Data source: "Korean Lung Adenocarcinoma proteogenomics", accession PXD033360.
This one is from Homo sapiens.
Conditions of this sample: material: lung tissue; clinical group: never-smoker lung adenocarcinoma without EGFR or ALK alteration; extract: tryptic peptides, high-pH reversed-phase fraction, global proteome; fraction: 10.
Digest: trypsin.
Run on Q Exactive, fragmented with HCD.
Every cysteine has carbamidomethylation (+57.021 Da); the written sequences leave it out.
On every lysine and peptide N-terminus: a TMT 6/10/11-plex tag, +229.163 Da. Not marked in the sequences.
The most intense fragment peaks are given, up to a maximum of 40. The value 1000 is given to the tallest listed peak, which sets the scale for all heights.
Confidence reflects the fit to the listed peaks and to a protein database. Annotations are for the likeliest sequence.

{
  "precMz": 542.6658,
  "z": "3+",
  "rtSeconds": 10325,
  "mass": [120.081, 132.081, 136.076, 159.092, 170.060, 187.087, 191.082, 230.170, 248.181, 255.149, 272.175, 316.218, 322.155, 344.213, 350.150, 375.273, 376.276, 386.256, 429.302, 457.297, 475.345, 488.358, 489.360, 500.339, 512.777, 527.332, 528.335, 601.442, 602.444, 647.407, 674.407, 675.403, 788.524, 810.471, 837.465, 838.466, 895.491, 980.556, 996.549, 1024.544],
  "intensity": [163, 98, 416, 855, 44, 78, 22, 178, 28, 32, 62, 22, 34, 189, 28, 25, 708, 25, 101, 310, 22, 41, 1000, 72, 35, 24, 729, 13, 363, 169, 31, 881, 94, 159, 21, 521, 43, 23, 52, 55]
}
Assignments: y1 +K = 376.276 | y2 +L = 489.360 | y3 +I = 602.444 | y4 +W = 788.524 | b1 +N = 344.213 | b2 +L = 457.297 | b3 +A = 528.335 | b4 +F = 675.403 | b5 +Y = 838.466 | b6 +W = 1024.544 | y4-NH3^2+ = 386.256 | a1 = 316.218 | a2 = 429.302 | a3 = 500.339 | a4 = 647.407 | a5 = 810.471 | a6 = 996.549 | YW-CO internal = 322.155 | YW internal = 350.150 | F immonium = 120.081 | Y immonium = 136.076 | W immonium = 159.092 | whole tag = 230.170
Peptide matches: {"NLAFYWILK": "99%"}
Modified residues: only the fixed ones
Chemical formula: C76[13C]8H126N14[15N]2O16
Backbone bonds with an ion: 8 of 8
Neutral mass: 1624.976 Da
Order not fixed by the main ion series: none